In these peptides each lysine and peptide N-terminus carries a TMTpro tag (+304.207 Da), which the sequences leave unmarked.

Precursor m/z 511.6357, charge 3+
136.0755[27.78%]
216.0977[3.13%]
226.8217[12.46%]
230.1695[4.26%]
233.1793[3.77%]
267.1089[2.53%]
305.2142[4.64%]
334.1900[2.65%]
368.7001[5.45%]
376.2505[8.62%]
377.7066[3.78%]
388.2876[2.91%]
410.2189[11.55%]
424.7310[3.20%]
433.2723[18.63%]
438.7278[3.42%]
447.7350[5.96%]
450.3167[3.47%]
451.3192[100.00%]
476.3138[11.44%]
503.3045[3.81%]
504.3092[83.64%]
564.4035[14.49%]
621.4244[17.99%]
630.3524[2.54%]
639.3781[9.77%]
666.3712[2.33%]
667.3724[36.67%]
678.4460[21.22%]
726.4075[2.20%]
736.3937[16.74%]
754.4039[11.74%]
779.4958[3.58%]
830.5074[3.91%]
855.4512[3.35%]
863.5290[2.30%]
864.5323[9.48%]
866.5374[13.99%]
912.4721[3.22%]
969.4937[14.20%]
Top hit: AGAYSTGGIK (prob. 99%)
Mods: only the fixed ones; Formula: C56[13C]14H115N13[15N]4O20; Error: -0.2 ppm; Intensity explained: 80%; Bond coverage: 9 of 9; Source protein: Uncharacterized protein (Bd3772, Q6MGZ3); Order not fixed by the main ion series: none
Fragment annotation:
451.3192	y1
504.3092	b3
667.3724	b4
136.0755	Y immonium
678.4460	y4
433.2723	b2
621.4244	y3
736.3937	b5-H2O
564.4035	y2
969.4937	b8
754.4039	b5
476.3138	a3
639.3781	a4
376.2505	b1
305.2142	tag ion
779.4958	y5
855.4512	b6
912.4721	b7
216.0977	int(TGG)
726.4075	a5

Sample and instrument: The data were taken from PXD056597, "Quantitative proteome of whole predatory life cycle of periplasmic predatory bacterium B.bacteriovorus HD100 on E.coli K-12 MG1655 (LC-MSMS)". The origin of the sample is Bdellovibrio bacteriovorus HD100. Experimental condition: strain: HD100 and K-12 MG1655; material: cell pellet; genotype: wild type; medium: Ca/HEPES buffer. For digestion, trypsin was used. Mass spectrometer used: Orbitrap Fusion Lumos.